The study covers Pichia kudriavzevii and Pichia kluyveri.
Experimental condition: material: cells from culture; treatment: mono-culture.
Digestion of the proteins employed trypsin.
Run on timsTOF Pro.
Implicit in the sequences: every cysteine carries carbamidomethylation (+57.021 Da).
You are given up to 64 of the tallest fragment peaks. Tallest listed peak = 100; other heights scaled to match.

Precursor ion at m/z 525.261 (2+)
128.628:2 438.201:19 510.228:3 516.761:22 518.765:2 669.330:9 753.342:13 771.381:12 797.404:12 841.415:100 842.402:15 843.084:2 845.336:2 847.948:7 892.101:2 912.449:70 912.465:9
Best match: HAATHEVER, 90%
Elemental formula: C43H68N16O15
Intensity explained: 71%
Bonds covered: 4 of 8
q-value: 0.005
Precursor neutral mass: 1048.507 Da
Order taken from the database: A3-T4, H5-E8
Annotation:
128.628 2 unassigned
438.201 19 b8++
510.228 3 unassigned
516.761 22 unassigned
518.765 2 unassigned
669.330 9 y5
753.342 13 y6-NH3
771.381 12 unassigned
797.404 12 unassigned
841.415 100 y7
842.402 15 unassigned
843.084 2 unassigned
845.336 2 unassigned
847.948 7 unassigned
892.101 2 unassigned
912.449 70 y8
912.465 9 unassigned